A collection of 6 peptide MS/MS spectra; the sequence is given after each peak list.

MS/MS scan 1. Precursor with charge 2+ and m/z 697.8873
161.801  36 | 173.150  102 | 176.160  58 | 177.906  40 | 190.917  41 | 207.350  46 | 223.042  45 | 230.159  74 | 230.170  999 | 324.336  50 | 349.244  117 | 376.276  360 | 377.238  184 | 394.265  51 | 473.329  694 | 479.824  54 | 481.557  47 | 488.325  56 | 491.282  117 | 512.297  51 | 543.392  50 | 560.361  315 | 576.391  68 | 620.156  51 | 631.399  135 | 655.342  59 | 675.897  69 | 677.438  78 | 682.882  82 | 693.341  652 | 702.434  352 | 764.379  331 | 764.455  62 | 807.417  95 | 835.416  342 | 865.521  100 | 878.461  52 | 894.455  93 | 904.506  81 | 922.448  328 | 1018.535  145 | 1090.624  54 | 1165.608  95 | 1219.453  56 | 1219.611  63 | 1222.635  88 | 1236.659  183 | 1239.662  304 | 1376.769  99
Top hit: [+229.1629]-FNSDAASPK[+229.1629] (confidence 0.99)
Share of listed intensity explained: 68% | Measured neutral mass: 1393.760 Da | Order not shown by the fragments: S3-D4
Assigned peaks: 230.170 = whole tag, 473.329 = y2, 693.341 = b4, 376.276 = y1, 702.434 = y5, 835.416 = b6, 764.379 = b5, 922.448 = b7, 560.361 = y3, 377.238 = b1, 1018.535 = y8, 631.399 = y4, 349.244 = a1, 491.282 = b2, 807.417 = a6, 894.455 = a7

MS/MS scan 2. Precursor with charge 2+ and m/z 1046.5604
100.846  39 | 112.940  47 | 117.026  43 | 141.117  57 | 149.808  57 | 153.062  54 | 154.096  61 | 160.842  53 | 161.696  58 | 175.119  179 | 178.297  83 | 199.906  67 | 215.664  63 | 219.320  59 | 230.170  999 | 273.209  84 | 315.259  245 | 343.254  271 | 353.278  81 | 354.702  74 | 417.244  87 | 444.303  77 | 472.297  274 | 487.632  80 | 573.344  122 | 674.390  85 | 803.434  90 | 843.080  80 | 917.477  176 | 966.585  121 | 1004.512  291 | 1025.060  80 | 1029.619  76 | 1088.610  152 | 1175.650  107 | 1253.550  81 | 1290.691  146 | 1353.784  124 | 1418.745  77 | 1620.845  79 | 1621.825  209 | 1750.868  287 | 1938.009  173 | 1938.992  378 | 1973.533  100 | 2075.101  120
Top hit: [+229.1629]-IETTENSPSFLQVLER (confidence 0.99)
Share of listed intensity explained: 50% | Measured neutral mass: 2091.106 Da | Order not shown by the fragments: P8-V13, L14-E15
Assigned peaks: 230.170 = whole tag, 1004.512 = b7, 472.297 = b2, 343.254 = b1, 315.259 = a1, 175.119 = y1, 917.477 = b6, 1088.610 = y9, 573.344 = b3, 1175.650 = y10, 803.434 = b5, 417.244 = y3, 674.390 = b4, 444.303 = a2

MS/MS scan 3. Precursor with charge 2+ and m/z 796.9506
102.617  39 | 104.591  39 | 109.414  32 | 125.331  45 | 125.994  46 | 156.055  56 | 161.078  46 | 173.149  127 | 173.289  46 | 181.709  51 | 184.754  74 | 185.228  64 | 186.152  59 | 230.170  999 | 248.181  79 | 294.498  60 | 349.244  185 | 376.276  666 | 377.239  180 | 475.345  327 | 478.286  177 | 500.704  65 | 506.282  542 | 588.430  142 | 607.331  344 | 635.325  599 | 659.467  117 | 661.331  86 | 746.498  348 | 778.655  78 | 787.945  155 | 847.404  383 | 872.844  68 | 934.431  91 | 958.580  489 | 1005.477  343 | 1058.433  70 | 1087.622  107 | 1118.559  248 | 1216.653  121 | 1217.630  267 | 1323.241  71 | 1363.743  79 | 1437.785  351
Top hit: [+229.1629]-FEEPDSALVK[+229.1629] (confidence 0.99)
Share of listed intensity explained: 78% | Measured neutral mass: 1591.887 Da | Order not shown by the fragments: P4-D5
Assigned peaks: 230.170 = whole tag, 376.276 = y1, 635.325 = b3, 506.282 = b2, 958.580 = y7, 847.404 = b5, 746.498 = y5, 607.331 = a3, 1005.477 = b7, 475.345 = y2, 1217.630 = b9, 1118.559 = b8, 349.244 = a1, 377.239 = b1, 478.286 = a2, 787.945 = prec-H2O^2, 588.430 = y3, 659.467 = y4, 1087.622 = y8, 934.431 = b6

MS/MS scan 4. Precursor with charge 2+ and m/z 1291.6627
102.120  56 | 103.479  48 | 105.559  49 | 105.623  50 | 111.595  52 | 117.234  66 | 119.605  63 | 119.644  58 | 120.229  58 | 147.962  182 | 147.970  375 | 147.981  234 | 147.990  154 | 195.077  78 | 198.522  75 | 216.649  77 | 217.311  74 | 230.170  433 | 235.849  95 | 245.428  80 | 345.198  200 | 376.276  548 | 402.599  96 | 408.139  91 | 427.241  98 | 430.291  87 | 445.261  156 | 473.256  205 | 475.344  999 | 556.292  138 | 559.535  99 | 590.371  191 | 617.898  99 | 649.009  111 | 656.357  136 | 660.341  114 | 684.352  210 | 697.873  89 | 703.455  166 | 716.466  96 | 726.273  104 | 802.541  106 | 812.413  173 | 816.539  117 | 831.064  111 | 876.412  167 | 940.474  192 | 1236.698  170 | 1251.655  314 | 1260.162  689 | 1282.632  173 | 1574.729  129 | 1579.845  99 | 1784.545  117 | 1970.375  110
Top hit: [+229.1629]-DQM[+15.9949]QQQLNDYEQLLDVK[+229.1629] (confidence 0.99)
Share of listed intensity explained: 47% | Measured neutral mass: 2581.311 Da | Order not shown by the fragments: M3-Q5, Q6-D9, Y10-Q12
Assigned peaks: 475.344 = y2, 376.276 = y1, 230.170 = whole tag, 684.352 = b4-CH4SO, 473.256 = b2, 345.198 = b1, 940.474 = b6-CH4SO, 590.371 = y3, 812.413 = b5-CH4SO, 1236.698 = y8, 876.412 = b5, 703.455 = y4, 445.261 = a2, 556.292 = b3-CH4SO, 1574.729 = b11-CH4SO, 816.539 = y5, 408.139 = internal-DYE

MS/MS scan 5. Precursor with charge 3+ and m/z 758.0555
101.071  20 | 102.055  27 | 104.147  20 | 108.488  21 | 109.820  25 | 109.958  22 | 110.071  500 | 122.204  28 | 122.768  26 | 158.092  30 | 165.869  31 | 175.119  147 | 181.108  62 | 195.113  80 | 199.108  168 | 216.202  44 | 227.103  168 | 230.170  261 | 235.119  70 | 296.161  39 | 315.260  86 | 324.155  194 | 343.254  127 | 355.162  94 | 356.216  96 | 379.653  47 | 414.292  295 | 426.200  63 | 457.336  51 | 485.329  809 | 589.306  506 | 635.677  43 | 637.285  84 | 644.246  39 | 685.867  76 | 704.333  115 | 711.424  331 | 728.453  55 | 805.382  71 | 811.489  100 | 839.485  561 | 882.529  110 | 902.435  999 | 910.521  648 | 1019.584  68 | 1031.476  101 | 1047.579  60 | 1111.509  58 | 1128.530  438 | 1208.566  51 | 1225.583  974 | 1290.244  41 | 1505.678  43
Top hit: [+229.1629]-LAAPEQAHPPEPTDSANAAR (confidence 0.99)
Share of listed intensity explained: 93% | Measured neutral mass: 2271.145 Da | Order not shown by the fragments: P4-E5, S15-A19
Assigned peaks: 902.435 = y9, 1225.583 = y12, 485.329 = b3, 910.521 = b7, 839.485 = b6, 589.306 = y6, 110.071 = Imm-H, 1128.530 = y11, 711.424 = b5, 414.292 = b2, 230.170 = whole tag, 324.155 = internal-PPE, 199.108 = internal-PT, 227.103 = internal-PE, 175.119 = y1, 343.254 = b1, 704.333 = y7, 882.529 = a7, 1031.476 = y10, 811.489 = a6, 355.162 = internal-PEQ, 315.260 = a1, 637.285 = internal-PPEPTD, 195.113 = internal-PP, 685.867 = b11^2, 805.382 = y8, 235.119 = internal-HP, 1019.584 = a8, 426.200 = internal-APEQ, 1047.579 = b8, 1111.509 = y11-NH3, 457.336 = a3, 1208.566 = y12-NH3, 158.092 = y1-NH3, 102.055 = Imm-E, 101.071 = Imm-Q

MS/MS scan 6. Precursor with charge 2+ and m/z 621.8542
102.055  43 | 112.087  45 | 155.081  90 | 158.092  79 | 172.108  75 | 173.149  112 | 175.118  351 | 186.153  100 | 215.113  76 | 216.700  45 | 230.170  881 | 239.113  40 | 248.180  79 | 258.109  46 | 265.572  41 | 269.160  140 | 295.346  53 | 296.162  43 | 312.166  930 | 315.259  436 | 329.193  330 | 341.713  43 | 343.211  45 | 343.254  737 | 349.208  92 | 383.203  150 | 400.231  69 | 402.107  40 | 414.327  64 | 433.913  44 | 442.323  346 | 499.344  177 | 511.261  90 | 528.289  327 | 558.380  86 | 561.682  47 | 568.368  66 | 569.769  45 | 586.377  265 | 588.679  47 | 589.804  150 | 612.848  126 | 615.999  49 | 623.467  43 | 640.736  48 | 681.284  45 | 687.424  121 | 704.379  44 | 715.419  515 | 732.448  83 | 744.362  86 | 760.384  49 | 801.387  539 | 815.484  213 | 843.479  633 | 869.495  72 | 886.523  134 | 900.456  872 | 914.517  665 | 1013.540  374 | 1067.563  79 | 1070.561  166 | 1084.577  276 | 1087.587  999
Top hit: [+229.1629]-LVGSEQAPGR (confidence 0.99)
Share of listed intensity explained: 73% | Measured neutral mass: 1241.694 Da | Order not shown by the fragments: P8-G9
Assigned peaks: 312.166 = y3-NH3, 230.170 = whole tag, 900.456 = y9, 343.254 = b1, 914.517 = b7, 843.479 = b6, 801.387 = y8, 715.419 = b5, 315.259 = a1, 175.118 = y1, 442.323 = b2, 329.193 = y3, 528.289 = y5, 586.377 = b4, 815.484 = a6, 499.344 = b3, 383.203 = y4-NH3, 886.523 = a7, 612.848 = prec-H2O^2, 687.424 = a5, 511.261 = y5-NH3, 155.081 = internal-PG, 558.380 = a4, 744.362 = y7, 158.092 = y1-NH3, 215.113 = y2-NH3, 400.231 = y4, 568.368 = b4-H2O, 414.327 = a2, 258.109 = internal-EQ, 112.087 = Imm-R-NH3, 102.055 = Imm-E

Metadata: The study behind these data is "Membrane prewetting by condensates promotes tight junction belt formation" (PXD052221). This sample is of Canis lupus familiaris origin. Proteins were proteolysed with trypsin. Recorded on Orbitrap Fusion Lumos.